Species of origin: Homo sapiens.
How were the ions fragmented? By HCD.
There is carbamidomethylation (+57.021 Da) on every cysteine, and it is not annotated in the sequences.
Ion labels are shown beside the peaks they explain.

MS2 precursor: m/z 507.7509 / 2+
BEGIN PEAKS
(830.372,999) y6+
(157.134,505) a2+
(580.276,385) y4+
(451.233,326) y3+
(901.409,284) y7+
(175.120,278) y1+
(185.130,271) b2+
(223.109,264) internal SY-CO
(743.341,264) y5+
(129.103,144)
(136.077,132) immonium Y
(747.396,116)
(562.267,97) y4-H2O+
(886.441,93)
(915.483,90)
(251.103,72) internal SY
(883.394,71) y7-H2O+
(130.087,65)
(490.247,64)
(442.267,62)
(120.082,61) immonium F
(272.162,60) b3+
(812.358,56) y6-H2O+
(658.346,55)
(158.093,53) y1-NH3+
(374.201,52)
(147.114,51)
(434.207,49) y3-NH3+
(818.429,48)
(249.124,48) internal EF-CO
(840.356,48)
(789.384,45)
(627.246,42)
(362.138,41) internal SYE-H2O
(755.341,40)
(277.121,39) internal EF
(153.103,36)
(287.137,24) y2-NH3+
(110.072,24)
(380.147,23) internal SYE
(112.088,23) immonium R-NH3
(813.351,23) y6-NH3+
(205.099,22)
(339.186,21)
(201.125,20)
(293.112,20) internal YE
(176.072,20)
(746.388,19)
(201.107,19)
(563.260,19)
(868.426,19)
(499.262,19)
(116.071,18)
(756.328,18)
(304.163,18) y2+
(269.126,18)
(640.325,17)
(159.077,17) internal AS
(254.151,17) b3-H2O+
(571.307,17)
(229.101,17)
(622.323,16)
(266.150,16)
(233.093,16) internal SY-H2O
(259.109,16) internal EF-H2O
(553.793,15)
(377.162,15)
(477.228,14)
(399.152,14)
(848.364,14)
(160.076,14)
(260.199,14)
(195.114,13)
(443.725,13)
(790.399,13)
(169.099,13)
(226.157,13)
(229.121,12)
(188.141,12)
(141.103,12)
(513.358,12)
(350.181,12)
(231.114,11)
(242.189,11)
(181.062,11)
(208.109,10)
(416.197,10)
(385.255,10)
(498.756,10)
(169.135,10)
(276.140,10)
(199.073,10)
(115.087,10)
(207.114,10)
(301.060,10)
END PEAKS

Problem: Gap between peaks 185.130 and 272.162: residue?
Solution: It works out to 87.032, which fits serine (S) (residue mass 87.032).

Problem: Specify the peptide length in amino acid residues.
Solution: Its length is 8 residues.

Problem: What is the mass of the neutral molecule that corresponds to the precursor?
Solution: Subtract 1.00728 from the m/z and multiply the result by 2: 1013.487 Da.

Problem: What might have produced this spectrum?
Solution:
1) LASYEFER	very high